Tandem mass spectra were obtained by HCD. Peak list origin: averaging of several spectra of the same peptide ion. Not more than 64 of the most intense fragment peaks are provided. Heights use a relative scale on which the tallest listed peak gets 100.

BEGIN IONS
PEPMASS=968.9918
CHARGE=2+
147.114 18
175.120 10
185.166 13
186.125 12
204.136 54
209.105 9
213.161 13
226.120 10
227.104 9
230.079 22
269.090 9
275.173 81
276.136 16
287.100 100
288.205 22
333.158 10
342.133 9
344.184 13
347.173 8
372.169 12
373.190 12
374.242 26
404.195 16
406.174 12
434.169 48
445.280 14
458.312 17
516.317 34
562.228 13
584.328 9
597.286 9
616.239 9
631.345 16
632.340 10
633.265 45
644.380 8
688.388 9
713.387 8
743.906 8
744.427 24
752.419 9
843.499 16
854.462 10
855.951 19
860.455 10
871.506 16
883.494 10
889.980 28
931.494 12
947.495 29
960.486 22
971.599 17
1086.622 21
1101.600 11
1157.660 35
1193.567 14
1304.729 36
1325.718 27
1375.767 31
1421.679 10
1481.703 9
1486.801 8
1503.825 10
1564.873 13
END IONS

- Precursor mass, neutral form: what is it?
  Subtract 1.00728 from the m/z and multiply the result by 2: 1935.969 Da.

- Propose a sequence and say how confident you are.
  (+43.01)-DAGFQAFADKVLDAAVAGK - very strong

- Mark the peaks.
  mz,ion
147.114,y1
185.166,internal VL-CO
186.125,y2-H2O
204.136,y2
213.161,internal VL
230.079,b2
269.090,b3-H2O
275.173,y3
276.136,internal FQ
287.100,b3
333.158,internal GFQ
347.173,internal FQA
374.242,y4
404.195,internal AGFQ
406.174,a4
434.169,b4
445.280,y5
516.317,y6
562.228,b5
597.286,b11^2
616.239,b6-NH3
631.345,y7
632.340,y7 iso1
633.265,b6
688.388,y14^2
743.906,y15-NH3^2
744.427,y8
752.419,y15^2
843.499,y9
854.462,y17^2
889.980,y18^2
960.486,parent-NH3^2
971.599,y10
1086.622,y11
1157.660,y12
1193.567,b11
1304.729,y13
1375.767,y14
1421.679,b13
1486.801,y15-NH3
1503.825,y15

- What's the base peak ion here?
  The ion b3 gives the peak at m/z 287.100; it corresponds to the first 3 residues (DAG), charge 1+.